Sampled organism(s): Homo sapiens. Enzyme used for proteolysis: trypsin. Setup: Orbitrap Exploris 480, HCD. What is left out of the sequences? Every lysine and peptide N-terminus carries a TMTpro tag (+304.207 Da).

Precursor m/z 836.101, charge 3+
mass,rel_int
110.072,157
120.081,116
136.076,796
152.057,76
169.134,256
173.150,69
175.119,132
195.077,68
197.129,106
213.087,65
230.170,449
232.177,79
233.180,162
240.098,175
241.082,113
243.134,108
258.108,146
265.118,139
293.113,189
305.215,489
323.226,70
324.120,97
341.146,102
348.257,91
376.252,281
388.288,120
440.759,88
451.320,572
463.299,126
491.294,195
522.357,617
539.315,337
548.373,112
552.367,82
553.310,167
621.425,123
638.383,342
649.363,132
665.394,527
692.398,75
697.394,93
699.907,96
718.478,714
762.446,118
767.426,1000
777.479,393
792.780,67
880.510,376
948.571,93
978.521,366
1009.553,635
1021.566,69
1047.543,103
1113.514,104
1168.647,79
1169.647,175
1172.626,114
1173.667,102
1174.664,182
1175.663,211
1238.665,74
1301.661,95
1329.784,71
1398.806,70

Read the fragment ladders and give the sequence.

The neutral mass calculated from the precursor m/z 836.101 and charge 3+ is 2505.281 Da.

Reading the y ions from the C-terminus, with water plus a proton (19.018) as the start:
y1 451.320: +432.302 = K(+304.21)
y2 522.357: +71.037 = A
y3 621.425: +99.068 = V
y4 718.478: +97.053 = P
y6 948.571: +230.093 = a gap consistent with E + T, or M + V
MH+ exceeds the last y ion by 1557.72, corresponding to unidentified residues

The b ions, taken from the N-terminus, build up from a proton (1.007):
b1 376.252: +375.245 = A with the terminal +304.21
b2 539.315: +163.063 = Y
b3 638.383: +99.068 = V
b4 767.426: +129.043 = E
b5 880.510: +113.084 = L/I
b6 1009.553: +129.043 = E
b7 1172.626: +163.073 = Y
b8 1301.661: +129.035 = E

Between the cleavages of b 1301.661 and y 948.571, by the precursor mass: 257.06 = unidentified residues

From these steps alone: AYVELEYE[257.06][230.093]PVAK. Each L may be isoleucine.

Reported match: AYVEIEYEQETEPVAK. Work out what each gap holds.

- QE: calculated 257.101, observed 257.06
- TE: calculated 230.090, observed 230.093
The peptide's calculated mass is 2505.314 Da.

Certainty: good, 90%
Assignments: 451.320 is y1 | 522.357 is y2 | 621.425 is y3 | 718.478 is y4 | 948.571 is y6 | 376.252 is b1 | 539.315 is b2 | 638.383 is b3 | 767.426 is b4 | 880.510 is b5 | 1009.553 is b6 | 1172.626 is b7 | 1301.661 is b8 | 348.257 is a1 | 169.134 is internal-PV-CO | 197.129 is internal-PV | 240.098 is internal-EQ-H2O | 243.134 is internal-EI | 258.108 is internal-EQ | 265.118 is internal-EY-CO | 293.113 is internal-EY | 136.076 is immonium Y | 305.215 is tag ion